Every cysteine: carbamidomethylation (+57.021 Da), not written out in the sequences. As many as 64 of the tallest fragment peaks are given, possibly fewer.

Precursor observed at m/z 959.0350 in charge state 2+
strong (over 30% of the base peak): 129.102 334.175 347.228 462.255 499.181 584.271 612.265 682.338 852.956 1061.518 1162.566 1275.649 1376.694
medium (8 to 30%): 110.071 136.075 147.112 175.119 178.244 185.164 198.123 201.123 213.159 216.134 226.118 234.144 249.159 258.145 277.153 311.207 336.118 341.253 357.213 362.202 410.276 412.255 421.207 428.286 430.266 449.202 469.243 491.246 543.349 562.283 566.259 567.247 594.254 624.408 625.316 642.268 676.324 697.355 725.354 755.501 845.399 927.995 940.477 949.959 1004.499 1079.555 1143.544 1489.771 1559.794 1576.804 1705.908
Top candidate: VIKSLTITGGGTLNAESQK
Chance of being right: 0.99
Also possible: n/a
Modifications: none
Theoretical neutral mass: 1916.0579 Da
Cleavages seen: 13 of 18
Observed mass: 1916.055 Da
Order not fixed by the main ion series: V1-I2, G10-L13, S17-Q18
Labelled peaks: 129.102 [y1-H2O], 147.112 [y1], 185.164 [a2], 213.159 [b2], 258.145 [y2-NH3], 341.253 [b3], 362.202 [y3], 410.276 [b4-H2O], 428.286 [b4], 430.266 [int(KSLT)], 491.246 [y4], 562.283 [y5], 624.408 [b6-H2O], 676.324 [y6], 755.501 [b7], 852.956 [y17^2], 1004.499 [y10], 1061.518 [y11], 1162.566 [y12], 1275.649 [y13], 1376.694 [y14], 1489.771 [y15], 1559.794 [y16-NH3], 1576.804 [y16]

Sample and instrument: Organism: Prevotella intermedia ATCC 25611 = DSM 20706. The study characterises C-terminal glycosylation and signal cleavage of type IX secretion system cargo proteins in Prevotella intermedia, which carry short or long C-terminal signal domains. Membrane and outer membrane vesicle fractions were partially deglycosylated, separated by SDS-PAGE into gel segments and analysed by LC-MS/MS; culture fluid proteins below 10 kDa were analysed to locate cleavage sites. Sample conditions: strain: ATCC 25611; medium: brain-heart infusion and tryptic soy broth with hemin, vitamin K and cysteine; time: 24 h growth. Digestion enzyme: trypsin. Source instrument: Orbitrap Fusion Lumos.